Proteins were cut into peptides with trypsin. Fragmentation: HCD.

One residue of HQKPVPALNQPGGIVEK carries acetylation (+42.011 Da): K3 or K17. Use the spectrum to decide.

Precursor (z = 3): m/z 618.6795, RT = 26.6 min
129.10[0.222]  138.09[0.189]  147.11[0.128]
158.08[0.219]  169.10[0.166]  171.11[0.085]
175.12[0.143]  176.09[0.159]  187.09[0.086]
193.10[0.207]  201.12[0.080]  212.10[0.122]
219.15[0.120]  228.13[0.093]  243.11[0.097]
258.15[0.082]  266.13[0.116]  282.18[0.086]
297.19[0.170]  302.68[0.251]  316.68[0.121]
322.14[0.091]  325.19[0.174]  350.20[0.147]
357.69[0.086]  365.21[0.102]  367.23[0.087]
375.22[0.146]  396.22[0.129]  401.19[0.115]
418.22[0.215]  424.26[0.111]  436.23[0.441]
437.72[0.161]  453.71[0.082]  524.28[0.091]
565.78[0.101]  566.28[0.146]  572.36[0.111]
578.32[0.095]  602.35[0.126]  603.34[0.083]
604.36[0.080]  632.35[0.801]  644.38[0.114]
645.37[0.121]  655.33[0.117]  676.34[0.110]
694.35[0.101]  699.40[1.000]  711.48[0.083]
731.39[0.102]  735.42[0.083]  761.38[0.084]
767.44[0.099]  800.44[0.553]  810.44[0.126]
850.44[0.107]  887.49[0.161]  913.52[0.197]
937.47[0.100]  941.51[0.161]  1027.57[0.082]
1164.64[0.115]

For b5 at 632.35, y7 at 699.40 and b7 at 800.44, K3 gives a match and placement on K17 gives none. Modification site K3, peptide HQK(ac)PVPALNQPGGIVEK.

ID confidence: probable, 90%
Assignments: 699.40 -> y7 | 632.35 -> b5 | 800.44 -> b7 | 436.23 -> b3 | 129.10 -> y1-H2O | 418.22 -> b3-H2O | 913.52 -> b8 | 325.19 -> PGGI internal | 169.10 -> PA internal | 941.51 -> y9 | 350.20 -> y7^2 | 375.22 -> y3 | 147.11 -> y1 | 810.44 -> y8-NH3 | 602.35 -> y6 | 212.10 -> PGG internal | 316.68 -> b5^2 | 266.13 -> b2 | 424.26 -> PGGIV internal | 365.21 -> b6^2 | 243.11 -> NQ internal | 578.32 -> b10^2 | 228.13 -> LN internal | 524.28 -> PALNQ internal | 367.23 -> K(ac)PV internal | 282.18 -> PAL internal | 171.11 -> GI internal | 1027.57 -> b9 | 258.15 -> y2-H2O | 604.36 -> a5